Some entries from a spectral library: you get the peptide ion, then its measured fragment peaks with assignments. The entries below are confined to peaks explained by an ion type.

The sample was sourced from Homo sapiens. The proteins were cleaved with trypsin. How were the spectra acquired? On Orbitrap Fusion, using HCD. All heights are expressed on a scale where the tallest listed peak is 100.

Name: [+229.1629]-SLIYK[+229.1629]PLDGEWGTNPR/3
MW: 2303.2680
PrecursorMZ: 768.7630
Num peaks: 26
136.08 14 imm Y
158.09 8 y1-NH3
159.09 13 imm W
175.12 20 y1
230.17 100 cleaved tag
255.14 25 y2-NH3
272.17 15 y2
289.21 6 a1
317.20 21 b1
369.19 7 y3-NH3
402.29 7 a2
430.29 31 b2
515.37 6 a3
532.35 29 b5^2
543.37 28 b3
694.93 26 b8^2
706.43 16 b4
730.36 17 y6
787.96 15 b10^2
799.93 4 y12^2
881.45 7 y13^2
916.43 59 y8
938.01 6 y14^2
1031.45 9 y9
1144.54 5 y10
1241.59 48 y11
P(correct): 99%

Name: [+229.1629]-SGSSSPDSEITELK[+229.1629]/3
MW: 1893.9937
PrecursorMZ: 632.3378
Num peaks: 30
185.09 8 int SP
197.13 10 int IT-H2O
199.07 8 int SE-H2O
203.10 9 int TE-CO
213.09 34 int PD
215.14 10 int IT
217.08 10 int SE
230.17 72 cleaved tag
231.10 7 int TE
282.11 22 int SPD-H2O
300.12 13 int SPD
317.20 6 b1
376.27 100 y1
429.16 8 int PDSE
461.26 12 b3
489.36 73 y2
520.29 3 a4
530.27 4 b4-H2O
548.29 24 b4
600.39 8 y3-H2O
607.33 19 a5
617.30 21 b5-H2O
618.40 34 y3
635.32 76 b5
719.45 66 y4
832.53 6 y5
847.40 45 b7
916.42 15 b8-H2O
934.44 16 b8
1063.47 53 b9
P(correct): 99%

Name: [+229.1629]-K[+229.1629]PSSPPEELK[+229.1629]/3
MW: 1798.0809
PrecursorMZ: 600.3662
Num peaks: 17
230.17 100 cleaved tag
294.22 17 b1^2
376.27 38 y1
386.26 16 b3^2
420.77 11 b4-H2O^2
422.75 12 y5^2
429.77 27 b4^2
471.28 29 y6^2
489.36 18 y2
587.43 31 b1
591.35 14 b7^2
618.40 17 y3
655.87 11 b8^2
747.44 16 y4
844.49 38 y5
941.55 28 y6
1212.66 21 y9
P(correct): 99%

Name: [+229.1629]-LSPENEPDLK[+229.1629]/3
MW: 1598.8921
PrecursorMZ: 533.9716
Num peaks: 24
167.08 4 int SP-H2O
185.09 18 int SP
213.09 20 int PD
226.08 15 int EN-H2O
227.10 6 int PE
230.17 89 cleaved tag
244.09 7 int EN
315.26 9 a1
341.15 7 int PEN
343.25 31 b1
351.22 19 y4^2
376.28 100 y1
402.29 6 a2
412.27 14 b2-H2O
430.29 88 b2
489.36 77 y2
586.38 8 y3-H2O
604.38 60 y3
656.38 63 b4
701.44 60 y4
742.43 11 a5
770.43 51 b5
871.47 12 a6
899.47 8 b6
P(correct): 99%

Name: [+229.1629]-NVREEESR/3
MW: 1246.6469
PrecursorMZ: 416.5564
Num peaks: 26
158.09 27 y1-NH3
175.12 58 y1
230.17 35 cleaved tag
245.12 14 y2-NH3
262.15 100 y2
300.19 15 b3^2
316.22 9 a1
344.21 68 b1
373.18 10 y3-H2O
391.19 29 y3
394.68 6 y6-NH3^2
410.55 16 parent-H2O^3
429.24 34 b5^2
443.28 37 b2
452.73 11 y7^2
493.76 32 b6^2
502.22 12 y4-H2O
520.24 29 y4
528.27 12 b7-H2O^2
537.27 24 b7^2
582.36 24 b3-NH3
631.27 18 y5-H2O
649.28 37 y5
711.40 13 b4-NH3
788.35 15 y6-NH3
887.41 10 y7-NH3
P(correct): 99%

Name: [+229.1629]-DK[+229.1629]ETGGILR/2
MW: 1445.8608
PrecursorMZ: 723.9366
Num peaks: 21
158.09 9 y1-NH3
175.12 100 y1
230.17 75 cleaved tag
271.18 5 y2-NH3
288.20 7 y2
345.19 20 b1
515.33 12 y5
523.79 43 b6^2
551.84 70 y8^2
580.34 37 b7^2
616.38 27 y6
636.88 24 b8^2
714.94 29 parent-H2O^2
715.42 72 parent-NH3^2
745.42 11 y7
831.50 15 b3
1046.59 19 b6
1085.65 8 y8-NH3
1102.69 26 y8
1131.67 20 a7
1159.67 27 b7
P(correct): 99%